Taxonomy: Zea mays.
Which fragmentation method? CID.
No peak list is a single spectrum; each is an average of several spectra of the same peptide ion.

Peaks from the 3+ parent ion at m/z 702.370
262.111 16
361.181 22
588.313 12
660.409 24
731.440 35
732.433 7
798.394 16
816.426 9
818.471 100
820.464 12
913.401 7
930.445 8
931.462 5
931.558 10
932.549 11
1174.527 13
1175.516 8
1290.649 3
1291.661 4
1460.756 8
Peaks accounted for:
- 660.409: y6
- 731.440: y7 +A
- 818.471: y8 +S
- 931.558: y9 +I
- 1290.649: y12 +DED
- 1460.756: y14 +GI
- 361.181: b3 +NFV
- 588.313: b5 +NL
- 1174.527: b11
- 732.433: y7 M+1
- 932.549: y9 M+1
- 1175.516: b11 M+1
- 1291.661: y12 M+1
Putative peptide: NFVNLGGIDEDISAMVGILK, 0.99
Modified residues: none
Molecular formula: C93H153N23O30S
Explained intensity: 78%
Order not shown by the fragments: N1-V3, N4-L5, G7-I8, D9-D11, M15-K20